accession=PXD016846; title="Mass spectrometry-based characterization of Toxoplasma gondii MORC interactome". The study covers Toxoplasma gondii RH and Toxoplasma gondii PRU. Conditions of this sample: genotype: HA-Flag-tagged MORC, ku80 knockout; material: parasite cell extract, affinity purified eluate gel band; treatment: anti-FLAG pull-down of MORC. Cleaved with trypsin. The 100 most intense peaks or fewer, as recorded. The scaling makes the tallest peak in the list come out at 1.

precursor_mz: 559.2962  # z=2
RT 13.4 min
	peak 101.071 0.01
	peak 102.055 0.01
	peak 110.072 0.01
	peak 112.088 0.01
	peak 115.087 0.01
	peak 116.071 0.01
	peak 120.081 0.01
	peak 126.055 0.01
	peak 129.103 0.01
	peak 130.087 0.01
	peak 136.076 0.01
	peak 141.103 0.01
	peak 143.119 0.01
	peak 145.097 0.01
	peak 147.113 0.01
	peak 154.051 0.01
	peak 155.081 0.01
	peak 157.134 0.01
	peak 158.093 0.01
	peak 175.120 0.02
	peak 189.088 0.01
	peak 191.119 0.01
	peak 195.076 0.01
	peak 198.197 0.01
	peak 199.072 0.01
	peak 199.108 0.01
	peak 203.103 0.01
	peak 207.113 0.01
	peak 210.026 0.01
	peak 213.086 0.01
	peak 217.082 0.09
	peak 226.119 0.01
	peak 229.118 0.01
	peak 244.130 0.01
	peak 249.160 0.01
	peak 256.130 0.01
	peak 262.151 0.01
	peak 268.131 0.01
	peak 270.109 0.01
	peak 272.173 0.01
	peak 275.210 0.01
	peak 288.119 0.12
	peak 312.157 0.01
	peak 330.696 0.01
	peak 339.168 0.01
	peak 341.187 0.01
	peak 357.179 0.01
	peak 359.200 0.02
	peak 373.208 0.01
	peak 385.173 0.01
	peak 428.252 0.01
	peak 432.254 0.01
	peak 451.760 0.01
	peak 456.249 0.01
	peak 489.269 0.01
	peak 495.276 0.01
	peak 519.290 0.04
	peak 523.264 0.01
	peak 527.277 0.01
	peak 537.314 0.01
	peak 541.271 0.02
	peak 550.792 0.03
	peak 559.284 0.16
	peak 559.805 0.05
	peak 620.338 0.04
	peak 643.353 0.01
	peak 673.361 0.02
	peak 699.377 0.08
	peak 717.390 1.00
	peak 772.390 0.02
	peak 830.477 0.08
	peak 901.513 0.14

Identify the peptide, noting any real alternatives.
SEALPTSAVSR [confident]

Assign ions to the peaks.
102.055 [immonium E], 112.088 [immonium R-17], 158.093 [y1-17], 175.120 [y1], 189.088 [a2], 199.072 [b2-18], 199.108 [PT internal], 217.082 [b2], 262.151 [y2], 270.109 [b3-18], 288.119 [b3], 357.179 [PTSA internal], 359.200 [y7^2+], 432.254 [y4], 456.249 [PTSAV internal], 519.290 [y5], 620.338 [y6], 699.377 [y7-18], 717.390 [y7], 830.477 [y8], 901.513 [y9]

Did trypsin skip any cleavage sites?
Missed sites: 0.

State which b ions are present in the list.
b2 and b3.

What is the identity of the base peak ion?
The ion at m/z 717.390 is y7, corresponding to the last 7 residues (PTSAVSR), charge 1+.